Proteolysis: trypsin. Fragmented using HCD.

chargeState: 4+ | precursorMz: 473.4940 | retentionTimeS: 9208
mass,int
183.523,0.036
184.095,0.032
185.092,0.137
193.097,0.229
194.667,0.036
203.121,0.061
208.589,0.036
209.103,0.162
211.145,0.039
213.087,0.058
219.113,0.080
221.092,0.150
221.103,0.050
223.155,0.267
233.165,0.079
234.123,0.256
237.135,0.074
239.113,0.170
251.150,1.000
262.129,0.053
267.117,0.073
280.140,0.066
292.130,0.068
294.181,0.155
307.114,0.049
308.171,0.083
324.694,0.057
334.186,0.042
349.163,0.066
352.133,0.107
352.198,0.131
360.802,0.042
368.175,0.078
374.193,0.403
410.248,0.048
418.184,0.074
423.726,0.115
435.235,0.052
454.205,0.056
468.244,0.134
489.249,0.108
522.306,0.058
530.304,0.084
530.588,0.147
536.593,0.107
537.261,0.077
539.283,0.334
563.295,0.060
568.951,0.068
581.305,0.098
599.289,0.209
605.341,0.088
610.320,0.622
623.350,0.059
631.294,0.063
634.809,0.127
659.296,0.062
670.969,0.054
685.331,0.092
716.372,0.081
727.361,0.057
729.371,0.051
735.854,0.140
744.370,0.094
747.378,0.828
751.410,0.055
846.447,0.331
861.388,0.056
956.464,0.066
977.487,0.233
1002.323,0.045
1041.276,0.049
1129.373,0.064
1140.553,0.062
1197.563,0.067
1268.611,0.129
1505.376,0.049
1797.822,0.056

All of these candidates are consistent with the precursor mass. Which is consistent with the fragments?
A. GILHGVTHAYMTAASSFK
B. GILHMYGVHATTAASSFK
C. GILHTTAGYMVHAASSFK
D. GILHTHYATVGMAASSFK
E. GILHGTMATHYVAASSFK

Pick C, GILHTTAGYMVHAASSFK. How many b and y ions does each candidate match? 6 for A, 6 for B, 21 for C, 8 for D and 6 for E.

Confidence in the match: high, 99%
Labelled peaks:
internal GY-CO 193.097
internal HA 209.103
internal GY 221.092
internal HT-H2O 221.103
internal LH-CO 223.155
internal VH 237.135
internal HT 239.113
internal LH 251.150
internal HAA 280.140
internal AGY 292.130
y2 294.181
internal VHA 308.171
internal LHT-H2O 334.186
internal GYM 352.133
internal LHT 352.198
internal MVH 368.175
y7 2+ 374.193
y8 2+ 423.726
y4 468.244
y9 2+ 489.249
b5 522.306
y15 3+ 536.593
y5 539.283
y11 2+ 599.289
b6-H2O 605.341
y6 610.320
b6 623.350
y12 2+ 634.809
y13 2+ 685.331
y7-H2O 729.371
y14 2+ 735.854
y7 747.378
b8 751.410
y8 846.447
y9 977.487
y10 1140.553
y11 1197.563
y12 1268.611